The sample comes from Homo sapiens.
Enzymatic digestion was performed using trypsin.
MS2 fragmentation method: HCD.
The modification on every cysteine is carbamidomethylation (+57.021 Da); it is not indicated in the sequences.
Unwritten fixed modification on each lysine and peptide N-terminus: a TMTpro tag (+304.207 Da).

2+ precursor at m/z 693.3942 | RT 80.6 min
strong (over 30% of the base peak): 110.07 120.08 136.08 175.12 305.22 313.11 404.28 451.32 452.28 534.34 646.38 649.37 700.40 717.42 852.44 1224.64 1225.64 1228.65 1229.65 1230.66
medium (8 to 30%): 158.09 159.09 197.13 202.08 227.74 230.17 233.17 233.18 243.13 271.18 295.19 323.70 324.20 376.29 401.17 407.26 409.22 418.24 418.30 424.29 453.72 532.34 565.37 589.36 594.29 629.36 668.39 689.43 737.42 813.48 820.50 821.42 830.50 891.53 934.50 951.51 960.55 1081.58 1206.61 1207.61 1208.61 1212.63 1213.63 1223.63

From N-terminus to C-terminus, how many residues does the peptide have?
Residues: 9.

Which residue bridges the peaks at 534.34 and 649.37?
The observed gap, 115.03, agrees with the residue mass of aspartate (D), 115.03.

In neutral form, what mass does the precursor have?
1384.774 Da, where the mass equals 2 times (m/z − 1.00728).

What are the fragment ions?
175.12 → y1
534.34 → y4
649.37 → y5
821.42 → y7
934.50 → y8
452.28 → b1
565.37 → b2
737.42 → b4
852.44 → b5
951.51 → b6
158.09 → y1-NH3
271.18 → y2-NH3
418.24 → y3-NH3
424.29 → a1
401.17 → int(LGDD)
120.08 → Imm-F
305.22 → intact tag

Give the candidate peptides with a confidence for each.
FLGDDVFLR
ID confidence: 99%

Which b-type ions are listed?
b1, b2, b4, b5 and b6.

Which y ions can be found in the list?
y1, y4, y5, y7 and y8.

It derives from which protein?
Glycogen phosphorylase, liver form (PYGL, P06737), residues 525 to 533.

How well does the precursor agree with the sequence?
Error +4.5 ppm vs. calculated m/z 693.3910.